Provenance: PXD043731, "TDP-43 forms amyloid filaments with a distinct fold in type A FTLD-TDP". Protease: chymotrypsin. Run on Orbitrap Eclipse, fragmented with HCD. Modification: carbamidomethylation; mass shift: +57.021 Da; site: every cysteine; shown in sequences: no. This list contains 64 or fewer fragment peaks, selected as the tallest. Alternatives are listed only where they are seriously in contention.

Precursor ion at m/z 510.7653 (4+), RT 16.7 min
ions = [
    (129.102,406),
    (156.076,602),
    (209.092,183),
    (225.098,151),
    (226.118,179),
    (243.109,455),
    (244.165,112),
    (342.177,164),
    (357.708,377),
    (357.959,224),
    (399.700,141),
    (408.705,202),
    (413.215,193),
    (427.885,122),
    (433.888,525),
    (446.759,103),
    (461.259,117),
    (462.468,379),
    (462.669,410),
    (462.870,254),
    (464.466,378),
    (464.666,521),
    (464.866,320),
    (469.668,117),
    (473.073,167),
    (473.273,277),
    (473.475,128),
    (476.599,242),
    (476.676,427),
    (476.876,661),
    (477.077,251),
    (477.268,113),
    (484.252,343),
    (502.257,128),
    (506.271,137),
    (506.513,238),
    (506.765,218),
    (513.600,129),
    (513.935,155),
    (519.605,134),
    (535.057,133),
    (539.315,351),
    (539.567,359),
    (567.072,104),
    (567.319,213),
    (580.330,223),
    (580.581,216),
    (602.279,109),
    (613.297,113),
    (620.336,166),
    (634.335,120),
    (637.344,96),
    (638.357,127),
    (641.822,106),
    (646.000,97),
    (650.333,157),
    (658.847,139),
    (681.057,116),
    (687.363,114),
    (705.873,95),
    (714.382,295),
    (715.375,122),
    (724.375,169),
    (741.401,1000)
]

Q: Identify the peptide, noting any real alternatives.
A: NKRINDIRECKEAAVSH, probability 99%

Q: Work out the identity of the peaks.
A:
741.401: b6
156.076: y1
433.888: b10 3+
243.109: y2
484.252: y5
714.382: b11 2+
506.513: precursor-NH3 4+
506.765: precursor-NH3 4+ isotope
413.215: y4
226.118: b2-NH3
724.375: b6-NH3
342.177: y3
650.333: b10 2+
225.098: y2-H2O
519.605: b12 3+
613.297: y6
641.822: b10-NH3 2+
705.873: b11-NH3 2+

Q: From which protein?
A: Nck-associated protein 1 (NCKAP1, Q9Y2A7), residues 318 to 334.

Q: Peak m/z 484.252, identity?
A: That peak, m/z 484.252, is y5: the last 5 residues (AAVSH), charge 1+.

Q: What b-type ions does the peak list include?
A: b6, b10, b11 and b12.